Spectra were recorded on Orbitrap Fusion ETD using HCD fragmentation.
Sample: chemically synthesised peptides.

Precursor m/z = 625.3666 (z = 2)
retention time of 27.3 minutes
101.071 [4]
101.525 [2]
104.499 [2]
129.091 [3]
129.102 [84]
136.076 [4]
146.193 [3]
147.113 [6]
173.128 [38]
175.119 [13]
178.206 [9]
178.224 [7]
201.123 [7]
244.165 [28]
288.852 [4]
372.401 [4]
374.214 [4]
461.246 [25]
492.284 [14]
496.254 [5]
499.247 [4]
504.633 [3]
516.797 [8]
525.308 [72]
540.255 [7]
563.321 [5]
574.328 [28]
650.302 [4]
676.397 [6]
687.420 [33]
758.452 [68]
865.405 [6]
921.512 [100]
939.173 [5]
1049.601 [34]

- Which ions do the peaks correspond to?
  [(101.071, "immonium Q"), (136.076, "immonium Y"), (173.128, "a2"), (175.119, "y1"), (201.123, "b2"), (374.214, "y3"), (461.246, "y4"), (492.284, "b4"), (516.797, "y9-NH3^2+"), (525.308, "y9^2+"), (563.321, "b5"), (574.328, "y5"), (676.397, "b6"), (687.420, "y6"), (758.452, "y7"), (921.512, "y8"), (1049.601, "y9")]

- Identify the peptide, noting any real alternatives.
  TVKYALISAQR (very strong)

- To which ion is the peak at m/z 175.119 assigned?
  The ion y1 accounts for m/z 175.119: the last residue (R), charge 1+.

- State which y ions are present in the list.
  y1, y3, y4, y5, y6, y7, y8 and y9.